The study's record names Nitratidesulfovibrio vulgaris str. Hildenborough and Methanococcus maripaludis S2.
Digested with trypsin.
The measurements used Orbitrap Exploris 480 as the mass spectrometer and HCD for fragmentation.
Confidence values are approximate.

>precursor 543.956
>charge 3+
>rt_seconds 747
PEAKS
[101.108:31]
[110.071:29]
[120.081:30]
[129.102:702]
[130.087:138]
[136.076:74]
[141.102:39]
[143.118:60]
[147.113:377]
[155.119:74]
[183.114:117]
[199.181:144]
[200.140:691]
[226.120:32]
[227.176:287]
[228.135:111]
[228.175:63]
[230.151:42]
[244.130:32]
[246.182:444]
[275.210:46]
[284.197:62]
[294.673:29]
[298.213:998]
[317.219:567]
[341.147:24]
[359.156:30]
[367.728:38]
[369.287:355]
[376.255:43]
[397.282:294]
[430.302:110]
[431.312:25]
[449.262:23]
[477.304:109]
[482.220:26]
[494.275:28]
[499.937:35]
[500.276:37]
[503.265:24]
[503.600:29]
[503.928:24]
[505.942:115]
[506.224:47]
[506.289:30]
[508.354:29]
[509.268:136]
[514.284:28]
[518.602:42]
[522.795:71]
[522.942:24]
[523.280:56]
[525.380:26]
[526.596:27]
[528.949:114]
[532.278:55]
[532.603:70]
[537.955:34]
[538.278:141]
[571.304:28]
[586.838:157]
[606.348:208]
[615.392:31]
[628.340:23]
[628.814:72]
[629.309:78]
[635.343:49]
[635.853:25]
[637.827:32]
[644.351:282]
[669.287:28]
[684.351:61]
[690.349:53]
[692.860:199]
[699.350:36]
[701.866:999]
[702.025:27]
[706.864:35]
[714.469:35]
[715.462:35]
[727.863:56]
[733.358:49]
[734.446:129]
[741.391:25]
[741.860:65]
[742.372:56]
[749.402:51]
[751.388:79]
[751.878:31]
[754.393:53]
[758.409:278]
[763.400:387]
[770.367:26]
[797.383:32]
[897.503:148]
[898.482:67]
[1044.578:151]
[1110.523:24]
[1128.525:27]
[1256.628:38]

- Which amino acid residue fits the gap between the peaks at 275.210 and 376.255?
  The match is threonine (T): gap 101.045, residue mass 101.048.

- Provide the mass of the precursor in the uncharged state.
  1628.846 Da; that is (m/z − 1.00728) times 3.

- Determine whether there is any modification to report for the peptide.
  No, nothing to report.

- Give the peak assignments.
  147.113 → y1
275.210 → y2
376.255 → y3
477.304 → y4
606.348 → y5
734.446 → y6
367.728 → y6^2+
897.503 → y7
449.262 → y7^2+
1044.578 → y8
522.795 → y8^2+
586.838 → y9^2+
644.351 → y10^2+
701.866 → y11^2+
758.409 → y12^2+
505.942 → y12^3+
228.135 → b2
733.358 → b6
742.372 → b12^2+
129.102 → y1-18
130.087 → y1-17
230.151 → y4-18^2+
294.673 → y5-18^2+
514.284 → y8-17^2+
635.343 → y10-18^2+
692.860 → y11-18^2+
749.402 → y12-18^2+
200.140 → a2
537.955 → precursor-18^3+
538.278 → precursor-17^3+
244.130 → int(DK)
359.156 → int(DDK)
506.224 → int(DDKF)
101.108 → K immonium
120.081 → F immonium
136.076 → Y immonium

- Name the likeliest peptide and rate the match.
  NLDDKFYKETTKK
Estimated probability: 0.99